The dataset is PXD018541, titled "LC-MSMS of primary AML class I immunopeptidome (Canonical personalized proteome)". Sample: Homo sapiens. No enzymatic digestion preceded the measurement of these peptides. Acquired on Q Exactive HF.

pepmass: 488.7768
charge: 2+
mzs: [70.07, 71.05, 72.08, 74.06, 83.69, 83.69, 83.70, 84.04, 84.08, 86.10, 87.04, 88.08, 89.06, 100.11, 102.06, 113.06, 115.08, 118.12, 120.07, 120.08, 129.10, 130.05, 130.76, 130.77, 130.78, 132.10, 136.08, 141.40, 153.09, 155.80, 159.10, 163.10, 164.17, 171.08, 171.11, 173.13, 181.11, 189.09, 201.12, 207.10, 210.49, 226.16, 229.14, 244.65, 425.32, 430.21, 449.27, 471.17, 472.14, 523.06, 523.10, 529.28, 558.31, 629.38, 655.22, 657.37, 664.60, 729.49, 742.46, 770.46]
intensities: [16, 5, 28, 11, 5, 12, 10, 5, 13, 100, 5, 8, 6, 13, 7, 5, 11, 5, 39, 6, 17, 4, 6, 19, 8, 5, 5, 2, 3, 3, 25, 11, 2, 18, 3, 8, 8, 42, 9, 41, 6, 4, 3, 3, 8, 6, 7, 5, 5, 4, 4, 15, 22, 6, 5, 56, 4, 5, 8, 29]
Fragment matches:
mz,ion
86.10,immonium L/I
657.37,b6+
189.09,y2-H2O+
207.10,y2+
120.07,y1+
770.46,b7+
72.08,immonium V
558.31,b5+
70.07,immonium P
529.28,internal PFGQV
84.08,immonium K-NH3
74.06,immonium T
201.12,internal IS
173.13,internal IS-CO
742.46,a7+
102.06,y1-H2O+
120.08,immonium F
430.21,internal PFGQ
629.38,a6+
84.04,immonium Q-NH3
226.16,b2+
ID: KPFGQVIST, firm
Precursor mass error: +0.1 ppm
Intensity explained: 62%
Backbone bonds with an ion: 5 of 8
Order taken from the database: K1-P2, F3-Q5